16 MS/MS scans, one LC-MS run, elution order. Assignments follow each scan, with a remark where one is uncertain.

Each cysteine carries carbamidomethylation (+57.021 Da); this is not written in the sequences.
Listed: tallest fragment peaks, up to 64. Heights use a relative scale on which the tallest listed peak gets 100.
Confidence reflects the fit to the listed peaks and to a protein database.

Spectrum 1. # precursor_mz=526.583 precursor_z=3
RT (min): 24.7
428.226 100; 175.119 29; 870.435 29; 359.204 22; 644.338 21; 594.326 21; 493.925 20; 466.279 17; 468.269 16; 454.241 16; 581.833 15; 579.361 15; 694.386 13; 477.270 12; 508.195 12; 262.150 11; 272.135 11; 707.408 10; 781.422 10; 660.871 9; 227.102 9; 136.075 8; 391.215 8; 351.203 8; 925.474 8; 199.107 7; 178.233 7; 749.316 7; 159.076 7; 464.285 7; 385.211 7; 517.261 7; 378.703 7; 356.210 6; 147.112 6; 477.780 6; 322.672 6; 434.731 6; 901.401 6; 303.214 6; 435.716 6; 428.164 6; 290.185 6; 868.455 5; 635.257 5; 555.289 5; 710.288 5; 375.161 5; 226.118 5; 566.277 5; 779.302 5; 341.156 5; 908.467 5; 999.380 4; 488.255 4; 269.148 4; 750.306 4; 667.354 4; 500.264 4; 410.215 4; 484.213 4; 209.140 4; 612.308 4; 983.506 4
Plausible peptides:
1) RDS[+79.9663]LTGSSDLYKR: 99%
What each peak is:
175.119	y1 +R
303.214	y2 +K
466.279	y3 +Y
579.361	y4 +L
290.185	y4++
694.386	y5 +D
781.422	y6 +S
391.215	y6++
868.455	y7 +S
434.731	y7++
925.474	y8 +G
272.135	b2 +RD
710.288	b6
999.380	b9 +SSD
341.156	b3-H3PO4
454.241	b4-H3PO4
555.289	b5-H3PO4
635.257	b5-H2O
612.308	b6-H3PO4
779.302	b7-H2O
901.401	b9-H3PO4
493.925	precursor-H3PO4+++
136.075	Imm-Y

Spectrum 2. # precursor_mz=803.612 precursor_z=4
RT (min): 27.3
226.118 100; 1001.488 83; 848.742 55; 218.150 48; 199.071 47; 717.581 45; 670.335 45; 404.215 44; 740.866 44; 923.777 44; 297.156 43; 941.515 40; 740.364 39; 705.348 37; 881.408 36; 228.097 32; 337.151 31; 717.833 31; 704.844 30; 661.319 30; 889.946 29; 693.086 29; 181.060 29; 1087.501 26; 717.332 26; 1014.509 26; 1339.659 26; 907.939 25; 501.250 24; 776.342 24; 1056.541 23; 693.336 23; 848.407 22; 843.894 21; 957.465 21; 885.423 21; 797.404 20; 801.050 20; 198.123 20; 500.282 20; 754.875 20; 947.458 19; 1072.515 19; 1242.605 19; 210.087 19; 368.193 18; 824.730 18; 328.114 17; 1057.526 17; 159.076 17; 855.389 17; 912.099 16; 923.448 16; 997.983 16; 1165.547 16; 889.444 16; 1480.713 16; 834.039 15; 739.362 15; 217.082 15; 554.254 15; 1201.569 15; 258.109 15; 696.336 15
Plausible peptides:
1) ESEPQAAADATEVKES[+79.9663]TEEKPKDAADGEAK: 60%
2) ESEPQAAADATEVKEST[+79.9663]EEKPKDAADGEAK: 30%
What each peak is for the first candidate:
218.150	y2 +AK
404.215	y4 +GE
661.319	y7 +AAD
776.342	y8 +D
1001.488	y10 +PK
501.250	y10++
717.332	y27++++
217.082	b2 +ES
843.894	y16-H3PO4++
907.939	y17-H3PO4++
1072.515	y20-H3PO4++
1165.547	y22-H3PO4++
199.071	b2-H2O
328.114	b3-H2O
258.109	internal-AAD
297.156	internal-PQA
368.193	internal-PQAA
554.254	internal-PQAAAD
717.581	y27++++ isotope
717.833	y27++++ 2nd isotope

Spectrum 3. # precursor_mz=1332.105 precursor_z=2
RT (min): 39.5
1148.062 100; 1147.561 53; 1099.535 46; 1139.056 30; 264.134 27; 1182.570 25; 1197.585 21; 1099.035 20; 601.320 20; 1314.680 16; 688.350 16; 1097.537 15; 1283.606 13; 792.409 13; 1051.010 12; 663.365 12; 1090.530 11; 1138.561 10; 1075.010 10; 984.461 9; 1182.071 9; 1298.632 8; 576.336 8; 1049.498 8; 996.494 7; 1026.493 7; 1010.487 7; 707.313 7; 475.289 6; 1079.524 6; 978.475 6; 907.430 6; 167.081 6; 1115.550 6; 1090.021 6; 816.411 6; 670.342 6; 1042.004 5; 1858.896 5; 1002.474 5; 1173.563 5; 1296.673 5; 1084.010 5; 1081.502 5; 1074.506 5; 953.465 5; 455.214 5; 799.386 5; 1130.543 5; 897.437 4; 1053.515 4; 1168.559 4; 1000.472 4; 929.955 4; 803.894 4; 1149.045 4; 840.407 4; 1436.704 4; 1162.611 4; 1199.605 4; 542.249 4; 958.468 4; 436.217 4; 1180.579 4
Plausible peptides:
1) MAS[+79.9663]PPPSGPPSAAHTPFHQSPVEEK: 98%
What each peak is:
601.320	y5
688.350	y6 +S
816.411	y7 +Q
953.465	y8 +H
1197.585	y10 +PF
1298.632	y11 +T
1858.896	y17
929.955	y17++
958.468	y18++ +G
1099.035	y21++ +PPS
1147.561	y22++ +P
670.342	y6-H2O
799.386	y7-NH3
1042.004	y20-NH3++
1090.021	y21-H2O++
1090.530	y21-NH3++
1138.561	y22-H2O++
1139.056	y22-NH3++
1182.071	y23-H3PO4++
707.313	b8-H3PO4
436.217	internal-PPPSG
455.214	internal-PVEE
1099.535	y21++ isotope
1148.062	y22++ isotope

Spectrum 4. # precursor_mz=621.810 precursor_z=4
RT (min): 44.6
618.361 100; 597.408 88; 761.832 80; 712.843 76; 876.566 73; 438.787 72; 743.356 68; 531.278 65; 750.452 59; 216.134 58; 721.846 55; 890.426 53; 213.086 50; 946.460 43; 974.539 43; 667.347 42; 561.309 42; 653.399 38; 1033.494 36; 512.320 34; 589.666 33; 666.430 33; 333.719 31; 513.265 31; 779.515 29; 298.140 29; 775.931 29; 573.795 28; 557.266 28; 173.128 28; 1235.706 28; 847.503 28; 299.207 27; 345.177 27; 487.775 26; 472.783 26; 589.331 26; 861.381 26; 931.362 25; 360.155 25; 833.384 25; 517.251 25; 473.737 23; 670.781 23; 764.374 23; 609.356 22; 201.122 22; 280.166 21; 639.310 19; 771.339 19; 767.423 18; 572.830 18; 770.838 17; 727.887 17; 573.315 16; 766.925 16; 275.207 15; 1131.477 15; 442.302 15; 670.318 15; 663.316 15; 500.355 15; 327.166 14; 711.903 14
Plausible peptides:
1) TGIRTDS[+79.9663]REDEISPPPPNPVVK: 30%
2) TGIRT[+79.9663]DSREDEISPPPPNPVVK: 30%
3) T[+79.9663]GIRTDSREDEISPPPPNPVVK: 25%
What each peak is for the first candidate:
173.128	y3++ +VVK
442.302	y4 +P
653.399	y6 +PN
750.452	y7 +P
847.503	y8 +P
472.783	y9++ +P
670.781	b11++
770.838	b13++ +IS
557.266	b10-H3PO4++
721.846	b13-H3PO4++
761.832	b13-H2O++
771.339	b13++ isotope

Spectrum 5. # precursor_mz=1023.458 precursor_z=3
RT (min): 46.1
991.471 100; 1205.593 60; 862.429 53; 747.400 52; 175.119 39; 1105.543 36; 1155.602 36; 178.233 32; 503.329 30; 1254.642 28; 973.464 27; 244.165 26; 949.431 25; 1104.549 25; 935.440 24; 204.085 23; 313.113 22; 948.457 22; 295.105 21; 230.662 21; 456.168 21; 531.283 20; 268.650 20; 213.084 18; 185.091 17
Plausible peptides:
1) KS[+79.9663]SSSVQLMESSESTNTTIEDEDTKVR: 15%
2) KSSSS[+79.9663]VQLMESSESTNTTIEDEDTKVR: 15%
3) KSSS[+79.9663]SVQLMESSESTNTTIEDEDTKVR: 10%
4) KSSSSVQLMESSES[+79.9663]TNTTIEDEDTKVR: 10%
5) another sequence or form: 50%
What each peak is for the first candidate:
175.119	y1 +R
503.329	y4 +TKV
747.400	y6 +ED
862.429	y7 +D
991.471	y8 +E
1104.549	y9 +I
1205.593	y10 +T
973.464	y8-H2O

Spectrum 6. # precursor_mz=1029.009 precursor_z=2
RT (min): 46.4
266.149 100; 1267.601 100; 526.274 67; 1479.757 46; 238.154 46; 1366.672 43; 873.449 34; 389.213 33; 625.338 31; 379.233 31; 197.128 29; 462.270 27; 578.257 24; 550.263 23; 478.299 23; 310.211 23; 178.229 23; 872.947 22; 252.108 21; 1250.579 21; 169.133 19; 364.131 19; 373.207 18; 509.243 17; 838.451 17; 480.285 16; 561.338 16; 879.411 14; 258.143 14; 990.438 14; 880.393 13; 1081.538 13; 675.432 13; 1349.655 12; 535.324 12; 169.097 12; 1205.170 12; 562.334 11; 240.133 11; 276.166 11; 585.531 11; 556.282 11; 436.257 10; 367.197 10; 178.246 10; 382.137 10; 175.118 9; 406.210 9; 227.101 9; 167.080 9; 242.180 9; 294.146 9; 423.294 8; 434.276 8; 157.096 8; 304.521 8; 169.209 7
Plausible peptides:
1) ITS[+79.9663]PVLVGEENNVVHNQK: 90%
2) IT[+79.9663]SPVLVGEENNVVHNQK: 5%
What each peak is for the first candidate:
389.213	y3 +NQK
526.274	y4 +H
625.338	y5 +V
838.451	y7 +NV
1081.538	y9 +EN
1267.601	y11 +GE
1366.672	y12 +V
1479.757	y13 +L
382.137	b3 +ITS[+79.9663]
578.257	b5 +PV
258.143	y2-NH3
509.243	y4-NH3
1250.579	y11-NH3
1349.655	y12-NH3
872.947	y16-H3PO4++
197.128	b2-H2O
364.131	b3-H2O
480.285	b5-H3PO4
550.263	a5
157.096	internal-VG
252.108	internal-HN
310.211	internal-PVL
873.449	y16-H3PO4++ isotope

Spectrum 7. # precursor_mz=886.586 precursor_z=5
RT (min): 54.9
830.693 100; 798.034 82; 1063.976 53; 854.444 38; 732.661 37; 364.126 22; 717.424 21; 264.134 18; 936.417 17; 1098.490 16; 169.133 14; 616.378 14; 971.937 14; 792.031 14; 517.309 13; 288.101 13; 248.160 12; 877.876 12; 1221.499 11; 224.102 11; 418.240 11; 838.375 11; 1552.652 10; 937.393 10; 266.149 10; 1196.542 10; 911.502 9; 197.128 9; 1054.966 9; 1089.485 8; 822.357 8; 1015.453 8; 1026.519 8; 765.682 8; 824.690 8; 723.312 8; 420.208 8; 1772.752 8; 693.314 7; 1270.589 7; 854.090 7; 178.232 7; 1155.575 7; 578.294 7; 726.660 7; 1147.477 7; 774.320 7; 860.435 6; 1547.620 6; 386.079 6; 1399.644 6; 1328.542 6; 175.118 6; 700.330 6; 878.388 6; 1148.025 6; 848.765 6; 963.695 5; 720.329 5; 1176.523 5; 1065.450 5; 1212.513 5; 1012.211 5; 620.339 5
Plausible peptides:
1) M[+15.9949]AS[+79.9663]PPPSGPPSAAHTPFHQSPVEEKSEPQDFQEDSWGDTK: 40%
2) M[+15.9949]ASPPPSGPPSAAHTPFHQS[+79.9663]PVEEKSEPQDFQEDSWGDTK: 10%
3) another sequence or form: 50%
What each peak is for the first candidate:
248.160	y2 +TK
420.208	y4 +GD
693.314	y6 +SW
937.393	y8 +ED
1065.450	y9 +Q
1212.513	y10 +F
1552.652	y13 +PQD
386.079	b3 +M[+15.9949]AS[+79.9663]
288.101	b3-H3PO4
723.312	b8-H3PO4

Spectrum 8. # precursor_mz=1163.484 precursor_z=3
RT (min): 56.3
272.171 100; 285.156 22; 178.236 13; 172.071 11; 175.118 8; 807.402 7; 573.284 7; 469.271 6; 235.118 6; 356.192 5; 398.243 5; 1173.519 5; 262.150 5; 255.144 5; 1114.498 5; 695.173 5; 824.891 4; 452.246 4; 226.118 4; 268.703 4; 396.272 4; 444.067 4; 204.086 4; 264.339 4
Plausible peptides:
1) NGILAIEGTGSDVDDDM[+15.9949]S[+79.9663]GDEKQDNESNVDPR: 20%
2) NGILAIEGTGS[+79.9663]DVDDDM[+15.9949]SGDEKQDNESNVDPR: 20%
3) NGILAIEGTGSDVDDDM[+15.9949]SGDEKQDNES[+79.9663]NVDPR: 10%
4) NGILAIEGT[+79.9663]GSDVDDDM[+15.9949]SGDEKQDNESNVDPR: 10%
5) another sequence or form: 40%
What each peak is for the first candidate:
175.118	y1 +R
272.171	y2 +P
1173.519	y10
172.071	b2 +NG
285.156	b3 +I
398.243	b4 +L
469.271	b5 +A
255.144	y2-NH3
452.246	b5-NH3

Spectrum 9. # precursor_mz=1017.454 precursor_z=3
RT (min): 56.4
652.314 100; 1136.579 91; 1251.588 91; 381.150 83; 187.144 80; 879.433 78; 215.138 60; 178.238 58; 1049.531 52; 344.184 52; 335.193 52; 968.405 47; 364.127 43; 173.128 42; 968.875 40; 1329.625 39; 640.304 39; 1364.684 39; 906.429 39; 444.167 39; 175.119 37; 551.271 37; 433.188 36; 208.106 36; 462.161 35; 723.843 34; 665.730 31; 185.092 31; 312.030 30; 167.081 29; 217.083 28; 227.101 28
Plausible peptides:
1) QNS[+79.9663]S[+79.9663]PPSSLNKNNSAIDSGINLTTDTSK: 20%
2) QNSS[+79.9663]PPSS[+79.9663]LNKNNSAIDSGINLTTDTSK: 20%
3) QNSS[+79.9663]PPS[+79.9663]SLNKNNSAIDSGINLTTDTSK: 20%
4) QNSS[+79.9663]PPSSLNKNNS[+79.9663]AIDSGINLTTDTSK: 10%
5) another sequence or form: 30%
What each peak is for the first candidate:
335.193	y3 +TSK
551.271	y5 +TD
652.314	y6 +T
879.433	y8 +NL
1049.531	y10 +GI
1136.579	y11 +S
1251.588	y12 +D
1364.684	y13 +I
433.188	y4-NH3

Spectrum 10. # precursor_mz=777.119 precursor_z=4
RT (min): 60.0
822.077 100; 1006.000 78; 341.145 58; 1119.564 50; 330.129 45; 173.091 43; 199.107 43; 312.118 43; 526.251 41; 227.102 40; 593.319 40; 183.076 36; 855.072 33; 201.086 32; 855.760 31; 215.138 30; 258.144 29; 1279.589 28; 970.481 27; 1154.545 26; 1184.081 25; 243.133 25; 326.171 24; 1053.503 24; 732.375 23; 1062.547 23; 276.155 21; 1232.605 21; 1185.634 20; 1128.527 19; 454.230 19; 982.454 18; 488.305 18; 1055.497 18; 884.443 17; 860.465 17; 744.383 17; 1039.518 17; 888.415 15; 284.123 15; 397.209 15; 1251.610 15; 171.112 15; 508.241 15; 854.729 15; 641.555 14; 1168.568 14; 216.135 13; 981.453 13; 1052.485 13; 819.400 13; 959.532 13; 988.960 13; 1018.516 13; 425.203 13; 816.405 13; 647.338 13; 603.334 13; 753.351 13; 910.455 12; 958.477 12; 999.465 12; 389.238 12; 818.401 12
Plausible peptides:
1) EAELTPENIAAAREES[+79.9663]EPEVKEDVIEK: 99%
What each peak is:
276.155	y2 +EK
389.238	y3 +I
488.305	y4 +V
603.334	y5 +D
732.375	y6 +E
860.465	y7 +K
959.532	y8 +V
1185.634	y10 +PE
593.319	y10++
1168.568	y20++
854.729	y22+++ +PE
888.415	y23+++ +T
201.086	b2 +EA
330.129	b3 +E
258.144	y2-H2O
970.481	y17-H3PO4++
1006.000	y18-H3PO4++
1062.547	y19-H3PO4++
1119.564	y20-H3PO4++
1184.081	y21-H3PO4++
1232.605	y22-H3PO4++
183.076	b2-H2O
312.118	b3-H2O
425.203	b4-H2O
526.251	b5-H2O
173.091	a2
171.112	internal-TP-CO
199.107	internal-TP
215.138	internal-LT
227.102	internal-PE
243.133	internal-EL
326.171	internal-PEV
341.145	internal-PEN
454.230	internal-PENI

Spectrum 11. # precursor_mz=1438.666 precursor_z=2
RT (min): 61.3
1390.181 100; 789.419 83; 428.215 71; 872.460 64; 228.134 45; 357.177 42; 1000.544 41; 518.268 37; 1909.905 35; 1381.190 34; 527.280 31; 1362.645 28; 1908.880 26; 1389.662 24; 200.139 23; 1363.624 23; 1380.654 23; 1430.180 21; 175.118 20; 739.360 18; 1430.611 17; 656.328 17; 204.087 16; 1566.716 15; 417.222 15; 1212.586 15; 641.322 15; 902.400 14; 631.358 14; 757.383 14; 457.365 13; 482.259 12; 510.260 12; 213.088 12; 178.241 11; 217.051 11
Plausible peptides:
1) NLEAVETLGSTSTICSDKT[+79.9663]GTLTQNR: 80%
2) NLEAVETLGSTSTICSDKTGT[+79.9663]LTQNR: 5%
3) another sequence or form: 15%
What each peak is for the first candidate:
175.118	y1 +R
417.222	y3 +QN
518.268	y4 +T
631.358	y5 +L
789.419	y7 +GT
228.134	b2 +NL
357.177	b3 +E
428.215	b4 +A
527.280	b5 +V
656.328	b6 +E
757.383	b7 +T
872.460	y8-H3PO4
1000.544	y9-H3PO4
1362.645	y12-H3PO4
1908.880	y18-H3PO4
510.260	b5-NH3
739.360	b7-H2O
200.139	a2
1389.662	precursor-H3PO4++
1430.180	precursor-NH3++

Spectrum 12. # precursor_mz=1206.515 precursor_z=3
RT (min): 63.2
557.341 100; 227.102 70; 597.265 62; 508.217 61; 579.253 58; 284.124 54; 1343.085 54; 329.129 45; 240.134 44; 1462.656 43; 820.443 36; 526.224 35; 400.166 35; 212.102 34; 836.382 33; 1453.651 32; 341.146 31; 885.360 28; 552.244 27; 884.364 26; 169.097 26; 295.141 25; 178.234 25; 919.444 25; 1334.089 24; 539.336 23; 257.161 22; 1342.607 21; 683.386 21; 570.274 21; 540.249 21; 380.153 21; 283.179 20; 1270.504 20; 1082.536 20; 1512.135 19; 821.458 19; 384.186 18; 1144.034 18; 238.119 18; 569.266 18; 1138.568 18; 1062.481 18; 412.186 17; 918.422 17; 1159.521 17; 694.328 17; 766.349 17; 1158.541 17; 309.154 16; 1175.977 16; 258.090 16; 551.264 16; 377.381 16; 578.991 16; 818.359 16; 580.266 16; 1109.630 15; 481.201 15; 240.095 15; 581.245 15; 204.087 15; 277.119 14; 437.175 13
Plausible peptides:
1) GGPEGGAAPAAPCAAGSGPADTEMEEVFDHGS[+79.9663]PGKQK: 90%
What each peak is:
557.341	y5
918.422	y8 +HGS[+79.9663]
212.102	b3 +GGP
341.146	b4 +E
526.224	b7 +GGA
597.265	b8 +A
694.328	b9 +P
836.382	b11 +AA
257.161	y2-H2O
683.386	y7-H3PO4
820.443	y8-H3PO4
1082.536	y10-H3PO4
1342.607	y26-H3PO4++
380.153	b5-H2O
437.175	b6-H2O
508.217	b7-H2O
579.253	b8-H2O
569.266	a8
240.134	internal-AAP
283.179	internal-PGK
284.124	internal-GPE
329.129	internal-APC
400.166	internal-AAPC
412.186	internal-PEGGA

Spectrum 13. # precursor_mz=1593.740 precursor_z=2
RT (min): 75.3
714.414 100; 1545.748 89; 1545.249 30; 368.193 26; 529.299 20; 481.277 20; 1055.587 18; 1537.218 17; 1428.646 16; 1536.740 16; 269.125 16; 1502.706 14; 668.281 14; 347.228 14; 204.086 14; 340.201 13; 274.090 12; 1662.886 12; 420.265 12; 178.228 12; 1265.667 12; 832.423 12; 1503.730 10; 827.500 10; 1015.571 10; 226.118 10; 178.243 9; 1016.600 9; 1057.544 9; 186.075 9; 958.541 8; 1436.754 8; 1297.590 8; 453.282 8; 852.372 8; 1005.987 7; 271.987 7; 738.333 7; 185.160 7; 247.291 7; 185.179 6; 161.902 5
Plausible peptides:
1) ISLNDDEEEKGT[+79.9663]NPEGLSYSTLPGNVISK: 35%
2) IS[+79.9663]LNDDEEEKGTNPEGLSYSTLPGNVISK: 15%
3) ISLNDDEEEKGTNPEGLS[+79.9663]YSTLPGNVISK: 5%
4) another sequence or form: 45%
What each peak is for the first candidate:
347.228	y3 +ISK
714.414	y7
827.500	y8 +L
1015.571	y10 +ST
1265.667	y12 +SY
1537.218	y28++
1428.646	y26-NH3++
269.125	internal-PGN
368.193	internal-PGNV
481.277	internal-PGNVI

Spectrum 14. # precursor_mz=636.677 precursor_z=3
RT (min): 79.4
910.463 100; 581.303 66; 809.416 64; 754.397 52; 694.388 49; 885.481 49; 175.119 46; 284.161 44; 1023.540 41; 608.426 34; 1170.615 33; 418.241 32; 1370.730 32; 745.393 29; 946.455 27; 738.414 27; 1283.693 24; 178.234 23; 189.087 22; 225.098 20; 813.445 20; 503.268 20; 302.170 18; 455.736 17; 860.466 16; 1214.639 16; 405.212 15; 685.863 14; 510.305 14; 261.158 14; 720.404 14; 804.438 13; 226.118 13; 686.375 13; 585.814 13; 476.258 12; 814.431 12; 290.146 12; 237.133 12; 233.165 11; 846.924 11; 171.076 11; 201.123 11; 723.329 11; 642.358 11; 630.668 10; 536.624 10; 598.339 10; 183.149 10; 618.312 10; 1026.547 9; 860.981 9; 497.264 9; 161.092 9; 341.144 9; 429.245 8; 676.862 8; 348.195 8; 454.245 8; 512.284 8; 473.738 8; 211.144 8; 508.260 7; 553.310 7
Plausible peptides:
1) STLVHSLFLTDLYKDR: 99%
What each peak is:
175.119	y1 +R
290.146	y2 +D
418.241	y3 +K
581.303	y4 +Y
694.388	y5 +L
809.416	y6 +D
405.212	y6++
910.463	y7 +T
455.736	y7++
1023.540	y8 +L
1170.615	y9 +F
585.814	y9++
1283.693	y10 +L
642.358	y10++
1370.730	y11 +S
685.863	y11++
754.397	y12++ +H
860.466	y14++ +LV
189.087	b2 +ST
302.170	b3 +L
738.414	b7
885.481	b8 +F
1214.639	b11 +LTD
503.268	y8-H2O++
676.862	y11-H2O++
745.393	y12-H2O++
171.076	b2-H2O
284.161	b3-H2O
720.404	b7-H2O
161.092	a2
630.668	precursor-H2O+++
201.123	internal-SL
225.098	internal-HS
233.165	internal-LF-CO
237.133	internal-VH
261.158	internal-LF

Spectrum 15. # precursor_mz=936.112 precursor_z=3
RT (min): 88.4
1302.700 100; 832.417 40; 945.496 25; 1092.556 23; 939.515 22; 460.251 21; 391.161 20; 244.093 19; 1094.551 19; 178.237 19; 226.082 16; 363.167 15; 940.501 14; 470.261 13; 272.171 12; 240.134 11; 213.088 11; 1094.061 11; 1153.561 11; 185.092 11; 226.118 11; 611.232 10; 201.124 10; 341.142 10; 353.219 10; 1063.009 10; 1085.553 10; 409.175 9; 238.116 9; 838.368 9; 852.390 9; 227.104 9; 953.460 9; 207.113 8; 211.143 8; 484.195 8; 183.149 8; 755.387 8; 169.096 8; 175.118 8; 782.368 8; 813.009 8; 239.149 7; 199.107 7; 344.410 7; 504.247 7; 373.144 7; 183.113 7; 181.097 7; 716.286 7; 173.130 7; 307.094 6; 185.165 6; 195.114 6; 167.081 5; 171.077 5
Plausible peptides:
1) SSSFISS[+79.9663]IDDEQKPLFLGTVDSTPR: 45%
2) SSSFIS[+79.9663]SIDDEQKPLFLGTVDSTPR: 30%
3) another sequence or form: 25%
What each peak is for the first candidate:
175.118	y1 +R
272.171	y2 +P
460.251	y4 +ST
832.417	y8
945.496	y9 +L
1092.556	y10 +F
1302.700	y12 +PL
409.175	b4
1094.061	y20-H3PO4++
244.093	b3-H2O
391.161	b4-H2O
504.247	b5-H2O
173.130	internal-IS-CO
181.097	internal-TP-H2O
183.113	internal-IS-H2O
183.149	internal-PL-CO
199.107	internal-TP
201.124	internal-IS
211.143	internal-PL

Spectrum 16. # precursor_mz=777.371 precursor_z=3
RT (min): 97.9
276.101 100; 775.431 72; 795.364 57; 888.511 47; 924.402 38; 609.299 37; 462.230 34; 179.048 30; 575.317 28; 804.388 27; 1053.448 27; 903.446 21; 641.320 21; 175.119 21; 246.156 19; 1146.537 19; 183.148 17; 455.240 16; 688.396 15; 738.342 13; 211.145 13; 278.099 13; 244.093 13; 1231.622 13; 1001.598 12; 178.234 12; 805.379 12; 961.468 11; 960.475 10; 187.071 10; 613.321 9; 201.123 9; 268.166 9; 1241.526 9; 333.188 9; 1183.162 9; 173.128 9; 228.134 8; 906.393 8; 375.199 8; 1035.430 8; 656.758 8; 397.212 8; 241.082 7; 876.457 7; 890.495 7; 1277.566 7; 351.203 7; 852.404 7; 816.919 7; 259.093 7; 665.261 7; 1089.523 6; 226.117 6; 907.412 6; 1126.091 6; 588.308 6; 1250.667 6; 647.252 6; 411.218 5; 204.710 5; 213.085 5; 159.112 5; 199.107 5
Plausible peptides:
1) QS[+79.9663]SGEKLMDGSEILSLLESAR: 45%
2) QSS[+79.9663]GEKLMDGSEILSLLESAR: 35%
3) QSSGEKLMDGS[+79.9663]EILSLLESAR: 10%
What each peak is for the first candidate:
175.119	y1 +R
246.156	y2 +A
333.188	y3 +S
462.230	y4 +E
575.317	y5 +L
688.396	y6 +L
775.431	y7 +S
888.511	y8 +L
1001.598	y9 +I
665.261	b12++
Further peaks fit a co-eluting peptide: AFVHWYVGEGMEEGEFSEAR, charge 3, m/z 777.34; its peaks: y3 375.199, b4 455.240, y5 609.299, b5 641.320, y6 738.342, y7 795.364, b7 903.446, y8 924.402, b8 960.475, y9 1053.448, b10 1146.537

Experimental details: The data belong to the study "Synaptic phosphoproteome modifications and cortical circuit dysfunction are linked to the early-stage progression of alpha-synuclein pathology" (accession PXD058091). Source organism: Mus musculus. The sample: strain: C57; material: sensorimotor cortex homogenate; treatment: alpha-synuclein preformed fibrils; time: 3 months post-injection; extract: phosphopeptide enrichment (PolyMAC). The enzyme used for digestion was trypsin. Instrument: Orbitrap Fusion Lumos (fragmentation by HCD).